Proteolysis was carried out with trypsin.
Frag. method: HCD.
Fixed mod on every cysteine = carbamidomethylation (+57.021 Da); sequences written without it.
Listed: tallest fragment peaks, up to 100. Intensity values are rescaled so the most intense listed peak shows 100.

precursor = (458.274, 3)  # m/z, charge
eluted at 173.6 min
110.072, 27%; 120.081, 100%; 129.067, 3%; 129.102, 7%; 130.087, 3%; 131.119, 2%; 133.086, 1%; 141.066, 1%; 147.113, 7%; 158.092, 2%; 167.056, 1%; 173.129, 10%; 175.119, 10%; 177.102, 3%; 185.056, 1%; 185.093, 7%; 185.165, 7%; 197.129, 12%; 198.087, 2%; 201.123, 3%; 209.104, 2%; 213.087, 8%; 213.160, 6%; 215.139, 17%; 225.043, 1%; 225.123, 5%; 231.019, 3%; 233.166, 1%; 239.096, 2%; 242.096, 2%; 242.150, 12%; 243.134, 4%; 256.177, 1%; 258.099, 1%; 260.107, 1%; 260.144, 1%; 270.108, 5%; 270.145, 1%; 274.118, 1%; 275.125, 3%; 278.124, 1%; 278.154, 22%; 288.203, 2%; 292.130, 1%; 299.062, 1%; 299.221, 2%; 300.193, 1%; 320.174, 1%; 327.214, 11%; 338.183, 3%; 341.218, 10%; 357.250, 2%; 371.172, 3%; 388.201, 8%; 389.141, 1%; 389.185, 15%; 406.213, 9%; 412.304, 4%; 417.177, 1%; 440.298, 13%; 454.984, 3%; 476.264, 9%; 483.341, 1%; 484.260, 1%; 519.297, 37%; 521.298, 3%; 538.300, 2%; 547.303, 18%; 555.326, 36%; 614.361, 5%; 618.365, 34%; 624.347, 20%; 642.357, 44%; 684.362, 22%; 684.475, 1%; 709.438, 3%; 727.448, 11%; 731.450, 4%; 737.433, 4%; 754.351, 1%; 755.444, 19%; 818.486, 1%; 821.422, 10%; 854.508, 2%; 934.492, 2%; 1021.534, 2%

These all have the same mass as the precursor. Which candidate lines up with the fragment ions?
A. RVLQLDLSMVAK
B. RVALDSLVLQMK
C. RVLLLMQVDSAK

(B)

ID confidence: almost certain
Fragment matches:
642.357	b6
519.297	y4
555.326	b5
618.365	y5
278.154	y2
624.347	b6-H2O
755.444	b7
389.185	y3-NH3
440.298	b4
242.150	internal-LQ
327.214	b3
727.448	a7
173.129	internal-SL-CO
341.218	internal-VLQ
406.213	y3
388.201	y3-H2O
147.113	y1
185.165	internal-LV-CO
129.102	y1-H2O
213.160	internal-LV
614.361	a6
412.304	a4
731.450	y6
737.433	b7-H2O
130.087	y1-NH3
201.123	internal-SL
854.508	b8
538.300	b5-NH3
299.221	a3
818.486	y7
260.107	internal-QM
260.144	y2-H2O
300.193	internal-SLV
256.177	b2